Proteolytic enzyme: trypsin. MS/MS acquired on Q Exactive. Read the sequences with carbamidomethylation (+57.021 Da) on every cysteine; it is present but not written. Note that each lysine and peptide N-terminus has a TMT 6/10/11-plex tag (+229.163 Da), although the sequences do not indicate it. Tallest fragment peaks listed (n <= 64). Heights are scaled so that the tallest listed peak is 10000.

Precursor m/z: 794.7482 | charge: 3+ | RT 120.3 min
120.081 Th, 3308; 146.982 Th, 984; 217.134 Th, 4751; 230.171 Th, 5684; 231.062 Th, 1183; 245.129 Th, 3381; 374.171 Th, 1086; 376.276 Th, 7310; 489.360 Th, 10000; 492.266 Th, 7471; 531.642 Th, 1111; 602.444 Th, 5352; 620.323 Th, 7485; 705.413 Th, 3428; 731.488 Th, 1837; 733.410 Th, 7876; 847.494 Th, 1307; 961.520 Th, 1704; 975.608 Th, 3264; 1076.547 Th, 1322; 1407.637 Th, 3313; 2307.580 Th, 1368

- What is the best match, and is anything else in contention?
  FDQLLDDESDPFEILK
P(correct): 0.99

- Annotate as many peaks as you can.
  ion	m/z
y1	376.276
y2	489.360
y3	602.444
y4	731.488
y6	975.608
b2	492.266
b3	620.323
b4	733.410
b6	961.520
b7	1076.547
b10	1407.637
a4	705.413
int(PF-CO)	217.134
int(DD)	231.062
int(PF)	245.129
int(PFE)	374.171
Imm-F	120.081
whole tag	230.171

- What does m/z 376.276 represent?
  The identity of the m/z 376.276 peak is y1: the last residue (K), charge 1+.